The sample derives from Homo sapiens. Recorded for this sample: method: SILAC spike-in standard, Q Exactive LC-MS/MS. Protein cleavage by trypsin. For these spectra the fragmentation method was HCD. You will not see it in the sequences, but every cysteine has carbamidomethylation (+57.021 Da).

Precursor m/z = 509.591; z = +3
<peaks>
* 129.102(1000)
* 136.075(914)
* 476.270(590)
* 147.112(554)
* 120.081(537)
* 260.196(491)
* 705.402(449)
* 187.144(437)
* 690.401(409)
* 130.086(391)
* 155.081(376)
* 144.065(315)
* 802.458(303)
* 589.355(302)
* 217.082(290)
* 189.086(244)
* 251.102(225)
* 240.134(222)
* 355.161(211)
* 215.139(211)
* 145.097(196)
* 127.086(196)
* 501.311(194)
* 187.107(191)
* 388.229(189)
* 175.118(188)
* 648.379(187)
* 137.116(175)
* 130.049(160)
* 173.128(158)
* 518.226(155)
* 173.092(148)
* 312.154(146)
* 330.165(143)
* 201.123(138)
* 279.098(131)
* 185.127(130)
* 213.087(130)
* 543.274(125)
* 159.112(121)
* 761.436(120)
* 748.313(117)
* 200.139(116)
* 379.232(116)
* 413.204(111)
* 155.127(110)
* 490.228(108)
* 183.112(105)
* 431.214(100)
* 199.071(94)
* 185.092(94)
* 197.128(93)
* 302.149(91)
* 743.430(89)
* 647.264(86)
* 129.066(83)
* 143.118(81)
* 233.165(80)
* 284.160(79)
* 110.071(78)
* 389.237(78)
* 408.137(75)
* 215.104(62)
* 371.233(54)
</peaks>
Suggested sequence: Q[Deamidated]KDYETATLSEIK, high
Molecular formula: C66H107N15O26; Theoretical neutral mass: 1525.7512 Da; Matched intensity: 45%; Protein: Alpha-actinin-1 (ACTN1, P12814); Position in protein: 419-431; Organism: Homo sapiens; Neutral mass: 1525.751 Da; Order not fixed by the main ion series: Q1-T6
Assigned peaks: 129.102 (y1-H2O), 130.086 (y1-NH3), 136.075 (imm(Y)), 147.112 (y1), 240.134 (b2-H2O), 260.196 (y2), 312.154 (LSE-H2O internal), 330.165 (LSE internal), 355.161 (b3-H2O), 389.237 (y3), 408.137 (DYE internal), 431.214 (TLSE internal), 476.270 (y4), 518.226 (b4-H2O), 589.355 (y5), 647.264 (b5-H2O), 690.401 (y6), 743.430 (y7-H2O), 748.313 (b6-H2O), 761.436 (y7)